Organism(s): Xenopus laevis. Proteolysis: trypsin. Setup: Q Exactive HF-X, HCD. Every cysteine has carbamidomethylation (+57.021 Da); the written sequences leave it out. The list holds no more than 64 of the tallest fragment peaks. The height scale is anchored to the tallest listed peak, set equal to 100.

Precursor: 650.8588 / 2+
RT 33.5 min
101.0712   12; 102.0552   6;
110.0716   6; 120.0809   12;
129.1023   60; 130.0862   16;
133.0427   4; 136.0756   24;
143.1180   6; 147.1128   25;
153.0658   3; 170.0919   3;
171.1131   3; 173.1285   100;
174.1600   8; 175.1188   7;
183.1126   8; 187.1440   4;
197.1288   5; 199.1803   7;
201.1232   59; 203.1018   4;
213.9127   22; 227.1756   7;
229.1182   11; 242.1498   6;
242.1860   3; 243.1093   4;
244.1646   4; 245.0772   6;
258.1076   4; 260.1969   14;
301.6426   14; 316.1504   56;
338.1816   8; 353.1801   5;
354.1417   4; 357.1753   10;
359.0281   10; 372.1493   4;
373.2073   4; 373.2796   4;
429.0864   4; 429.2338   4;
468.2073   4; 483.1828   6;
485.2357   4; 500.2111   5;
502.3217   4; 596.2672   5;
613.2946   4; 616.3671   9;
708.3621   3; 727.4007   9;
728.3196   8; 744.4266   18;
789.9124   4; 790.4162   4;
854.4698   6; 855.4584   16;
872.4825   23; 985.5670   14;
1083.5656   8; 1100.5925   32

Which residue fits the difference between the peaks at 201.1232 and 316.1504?
The separation is 115.0272, consistent with aspartate (D) at residue mass 115.0269.

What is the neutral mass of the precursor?
Mass (neutral) 1299.703 Da, computed as (m/z − 1.00728) × 2.

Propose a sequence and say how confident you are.
SLDLQQNEIIK (confidence 0.99)

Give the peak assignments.
101.0712: imm. Q, 102.0552: imm. E, 129.1023: y1-H2O, 130.0862: y1-NH3, 147.1128: y1, 173.1285: a2, 183.1126: b2-H2O, 199.1803: int(II-CO), 201.1232: b2, 227.1756: int(II), 229.1182: int(LD), 242.1498: int(LQ), 242.1860: y2-H2O, 243.1093: int(QN), 260.1969: y2, 316.1504: b3, 354.1417: int(QNE-H2O), 357.1753: int(DLQ), 372.1493: int(QNE), 373.2796: y3, 429.2338: b4, 485.2357: int(DLQQ), 500.2111: int(QQNE), 502.3217: y4, 616.3671: y5, 727.4007: y6-NH3, 744.4266: y6, 854.4698: y7-H2O, 855.4584: y7-NH3, 872.4825: y7, 985.5670: y8, 1083.5656: y9-NH3, 1100.5925: y9

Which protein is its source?
Leucine-rich repeat-containing protein 17 (lrrc17.L, A0A974HSY3), residues 104 to 114.

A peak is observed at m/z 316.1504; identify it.
What appears at m/z 316.1504 is b3, namely the first 3 residues (SLD), charge 1+.

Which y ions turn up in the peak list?
y1, y2, y3, y4, y5, y6, y7, y8 and y9.